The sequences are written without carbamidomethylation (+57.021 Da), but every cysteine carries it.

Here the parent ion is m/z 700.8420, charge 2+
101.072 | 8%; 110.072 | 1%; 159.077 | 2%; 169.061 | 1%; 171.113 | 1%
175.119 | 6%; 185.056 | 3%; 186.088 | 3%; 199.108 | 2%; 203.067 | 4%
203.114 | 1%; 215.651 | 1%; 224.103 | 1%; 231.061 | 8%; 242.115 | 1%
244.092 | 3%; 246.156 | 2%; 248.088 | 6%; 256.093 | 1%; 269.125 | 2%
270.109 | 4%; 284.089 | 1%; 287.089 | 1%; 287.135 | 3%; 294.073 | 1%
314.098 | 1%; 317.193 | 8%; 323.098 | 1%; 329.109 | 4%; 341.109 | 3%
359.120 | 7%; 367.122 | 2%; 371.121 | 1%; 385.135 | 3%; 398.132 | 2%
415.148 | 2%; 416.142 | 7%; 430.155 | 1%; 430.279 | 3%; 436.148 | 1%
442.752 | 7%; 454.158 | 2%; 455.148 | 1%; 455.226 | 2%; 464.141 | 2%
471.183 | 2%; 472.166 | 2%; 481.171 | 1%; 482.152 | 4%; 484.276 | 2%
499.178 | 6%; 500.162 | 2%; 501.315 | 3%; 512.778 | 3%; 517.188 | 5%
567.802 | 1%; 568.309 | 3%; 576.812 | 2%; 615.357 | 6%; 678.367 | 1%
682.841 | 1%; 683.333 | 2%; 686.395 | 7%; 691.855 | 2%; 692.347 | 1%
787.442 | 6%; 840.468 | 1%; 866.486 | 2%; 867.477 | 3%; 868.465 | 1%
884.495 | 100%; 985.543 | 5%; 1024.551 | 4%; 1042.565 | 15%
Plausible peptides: {"DDQGTPTANAIAAR": 0.99}
Mods: none | Elemental formula: C56H93N19O23 | Precursor error: +0.2 ppm | Explained intensity: 78% | Bonds covered: 12 of 13 | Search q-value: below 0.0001 | Species: Frankia alni | Residues whose order the peaks leave open: none
What each peak is:
101.072 Imm-Q
159.077 int(GT)
171.113 int(TP-CO)
175.119 y1+
186.088 int(QG)
199.108 int(TP)
203.067 a2+
231.061 b2+
244.092 int(DQ)
246.156 y2+
269.125 int(QGT-H2O)
287.135 int(QGT)
317.193 y3+
341.109 b3-H2O+
359.120 b3+
398.132 b4-H2O+
416.142 b4+
430.279 y4+
442.752 y9++
455.226 int(PTANA)
499.178 b5-H2O+
500.162 b5-NH3+
501.315 y5+
512.778 y11-H2O++
517.188 b5+
568.309 int(PTANAI)
576.812 y12-H2O++
615.357 y6+
686.395 y7+
787.442 y8+
866.486 y9-H2O+
867.477 y9-NH3+
884.495 y9+
985.543 y10+
1024.551 y11-H2O+
1042.565 y11+

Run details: The biological source of the sample is Frankia alni ACN14a. Experimental condition: strain: ACN14a. The protease here was trypsin. The measurements were made on Q Exactive.